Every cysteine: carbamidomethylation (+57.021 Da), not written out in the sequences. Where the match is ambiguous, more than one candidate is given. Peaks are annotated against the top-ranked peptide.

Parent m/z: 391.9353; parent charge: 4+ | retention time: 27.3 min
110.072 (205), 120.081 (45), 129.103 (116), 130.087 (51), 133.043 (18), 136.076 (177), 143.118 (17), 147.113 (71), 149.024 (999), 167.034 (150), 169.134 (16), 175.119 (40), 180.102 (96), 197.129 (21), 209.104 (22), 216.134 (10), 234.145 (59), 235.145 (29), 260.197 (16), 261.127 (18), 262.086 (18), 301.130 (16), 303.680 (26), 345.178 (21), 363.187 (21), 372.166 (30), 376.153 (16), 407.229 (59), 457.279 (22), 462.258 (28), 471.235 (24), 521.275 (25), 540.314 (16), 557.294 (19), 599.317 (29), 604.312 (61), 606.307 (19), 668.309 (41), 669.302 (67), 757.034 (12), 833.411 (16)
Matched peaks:
147.113 y1 +K
234.145 y2 +S
363.187 y3 +E
462.258 y4 +V
599.317 y5 +H
833.411 y7 +AY
262.086 b2 +CT
129.103 y1-H2O
130.087 y1-NH3
216.134 y2-H2O
345.178 y3-H2O
133.043 a1
372.166 internal AHY
471.235 internal AHYV
110.072 immonium H
136.076 immonium Y
Best match: CTAHYVAYHVESK
How sure: very high
Mods: only the fixed ones; Chemical formula: C69H101N19O21S; Matched intensity: 32%; Backbone bonds with an ion: 7 of 12; Source protein: Cleavage and polyadenylation specificity factor subunit 1 (CPSF1, Q10570); Neutral mass: 1563.712 Da; Residues whose order the peaks leave open: C1-T2, A3-V6, A7-Y8

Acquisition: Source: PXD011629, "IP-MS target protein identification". Sample details: material: SDS-PAGE gel band of immunoprecipitate; treatment: immunoprecipitation with monoclonal antibody; extract: antibody pull-down, in-gel digest. The protease used was trypsin. The data were collected using HCD fragmentation.